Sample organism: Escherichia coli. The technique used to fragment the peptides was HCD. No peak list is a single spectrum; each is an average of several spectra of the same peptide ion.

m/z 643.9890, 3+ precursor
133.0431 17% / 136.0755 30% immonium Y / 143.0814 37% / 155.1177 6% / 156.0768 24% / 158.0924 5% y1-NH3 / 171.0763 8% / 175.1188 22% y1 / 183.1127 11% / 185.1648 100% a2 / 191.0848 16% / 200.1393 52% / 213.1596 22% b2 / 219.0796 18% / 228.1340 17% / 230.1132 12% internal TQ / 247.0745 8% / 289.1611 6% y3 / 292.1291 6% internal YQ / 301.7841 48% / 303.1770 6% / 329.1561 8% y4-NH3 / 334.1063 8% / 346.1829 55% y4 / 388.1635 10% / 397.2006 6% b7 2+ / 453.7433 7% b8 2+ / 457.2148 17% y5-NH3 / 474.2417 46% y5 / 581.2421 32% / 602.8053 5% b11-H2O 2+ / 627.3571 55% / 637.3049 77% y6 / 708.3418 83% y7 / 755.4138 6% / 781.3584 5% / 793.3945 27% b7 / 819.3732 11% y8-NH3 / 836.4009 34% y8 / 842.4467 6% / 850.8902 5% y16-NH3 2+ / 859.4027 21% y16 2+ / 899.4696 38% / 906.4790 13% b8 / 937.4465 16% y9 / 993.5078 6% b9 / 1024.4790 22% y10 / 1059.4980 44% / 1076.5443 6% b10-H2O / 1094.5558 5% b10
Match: VIGDRHDLSTQAYQGGGR - 99%
Elemental formula: C80H128N28O28
Calculated mass: 1928.9453 Da
Intensity explained: 59%
Source protein: Thymidylate kinase (tmk, P0A720)
Species: Escherichia coli
Order taken from the database: V1-I2, G3-D7